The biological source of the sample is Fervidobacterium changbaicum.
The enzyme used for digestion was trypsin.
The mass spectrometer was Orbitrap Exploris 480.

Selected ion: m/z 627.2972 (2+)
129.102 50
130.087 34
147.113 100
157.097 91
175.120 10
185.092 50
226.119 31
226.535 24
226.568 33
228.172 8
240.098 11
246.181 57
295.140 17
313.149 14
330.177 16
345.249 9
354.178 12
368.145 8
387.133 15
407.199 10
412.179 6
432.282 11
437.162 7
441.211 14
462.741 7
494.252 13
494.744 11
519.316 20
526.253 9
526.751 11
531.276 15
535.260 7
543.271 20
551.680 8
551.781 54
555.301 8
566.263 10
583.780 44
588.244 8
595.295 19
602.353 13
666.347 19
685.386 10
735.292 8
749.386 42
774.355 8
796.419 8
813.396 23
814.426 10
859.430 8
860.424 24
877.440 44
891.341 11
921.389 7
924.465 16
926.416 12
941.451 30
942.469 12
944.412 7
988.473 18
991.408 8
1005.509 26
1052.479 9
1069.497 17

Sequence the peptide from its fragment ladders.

Since the precursor at m/z 627.2972 has charge 2+, its neutral mass is 1252.580 Da.

y ions in order from the C-terminus, measured from water plus a proton (19.018):
y1 147.113: +128.095 = K
y2 246.181: +99.068 = V
y3 345.249: +99.068 = V
y4 432.282: +87.033 = S
y5 519.316: +87.034 = S
y6 666.347: +147.031 = M(+15.99)
y7 813.396: +147.049 = M(+15.99)
y8 941.451: +128.055 = Q
y9 1069.497: +128.046 = Q
The last y ion falls 184.09 short of MH+, which corresponds to a gap that may be P + S (this step gives no order)

Start at 1.007 (a proton) and follow the b series from the N-terminus:
b2 185.092: +184.085 = a gap that may be P + S (this step gives no order)
b3 313.149: +128.057 = Q
b4 441.211: +128.062 = Q
b5 588.244: +147.033 = M(+15.99)
b6 735.292: +147.048 = M(+15.99)

Reading, N- to C-terminus: {184.085}QQM[Oxidation]M[Oxidation]SSVVK (unresolved stretches are given as masses).

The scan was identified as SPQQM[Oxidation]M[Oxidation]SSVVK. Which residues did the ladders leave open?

Gap 184.085 -> SP (184.085)
The whole peptide comes to 1252.579 Da, against 1252.580 measured.

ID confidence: near certain
Peak assignments: 147.113 is y1, 246.181 is y2, 345.249 is y3, 432.282 is y4, 519.316 is y5, 666.347 is y6, 813.396 is y7, 407.199 is y7^2+, 941.451 is y8, 1069.497 is y9, 535.260 is y9^2+, 583.780 is y10^2+, 185.092 is b2, 313.149 is b3, 441.211 is b4, 588.244 is b5, 735.292 is b6, 129.102 is y1-H2O, 130.087 is y1-NH3, 228.172 is y2-H2O, 602.353 is y6-CH4SO, 749.386 is y7-CH4SO, 877.440 is y8-CH4SO, 1005.509 is y9-CH4SO, 1052.479 is y9-NH3, 526.253 is y9-H2O^2+, 526.751 is y9-NH3^2+, 551.781 is y10-CH4SO^2+, 295.140 is b3-H2O, 891.341 is b8-H2O, 944.412 is b9-CH4SO, 157.097 is a2, 595.295 is parent-CH4SO^2+, 226.119 is PQ internal, 354.178 is PQQ internal